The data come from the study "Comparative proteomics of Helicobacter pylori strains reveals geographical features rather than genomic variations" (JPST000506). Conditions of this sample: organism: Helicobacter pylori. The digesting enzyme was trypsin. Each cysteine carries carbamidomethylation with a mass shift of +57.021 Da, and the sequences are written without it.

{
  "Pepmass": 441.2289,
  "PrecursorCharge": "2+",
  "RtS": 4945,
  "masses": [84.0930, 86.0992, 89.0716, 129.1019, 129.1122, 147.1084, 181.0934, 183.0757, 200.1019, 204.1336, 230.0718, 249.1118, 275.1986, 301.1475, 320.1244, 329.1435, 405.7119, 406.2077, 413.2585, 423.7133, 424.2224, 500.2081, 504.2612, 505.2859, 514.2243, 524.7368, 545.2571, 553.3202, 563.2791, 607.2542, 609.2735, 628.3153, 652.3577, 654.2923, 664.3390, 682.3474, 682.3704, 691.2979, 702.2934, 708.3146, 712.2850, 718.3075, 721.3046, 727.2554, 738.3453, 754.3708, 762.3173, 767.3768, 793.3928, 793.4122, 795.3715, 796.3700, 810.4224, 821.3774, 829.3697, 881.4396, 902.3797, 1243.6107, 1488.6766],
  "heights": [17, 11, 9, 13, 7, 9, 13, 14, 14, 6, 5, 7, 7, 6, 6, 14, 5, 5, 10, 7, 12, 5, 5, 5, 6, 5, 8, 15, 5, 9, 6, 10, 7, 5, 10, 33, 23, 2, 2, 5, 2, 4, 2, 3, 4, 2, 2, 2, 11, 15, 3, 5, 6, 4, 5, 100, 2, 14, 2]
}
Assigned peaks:
y1-18 129.10
b2-17 183.08
b2 200.10
a3 301.15
b3 329.14
y6^2+ 405.71
y4 553.32
b5 607.25
y5-18 664.34
y5 682.37
y6-17 793.39
y6 810.42
Best hit: AQEFMKK (95%)
Modified residues: none | Molecular formula: C39H64N10O11S | Theoretical neutral mass: 880.4477 Da | Share of listed intensity explained: 25% | Protein match: ATP synthase gamma chain (atpG, Q9ZK80) | Position in protein: 157-163 | Organism: Helicobacter pylori | Precursor neutral mass: 880.443 Da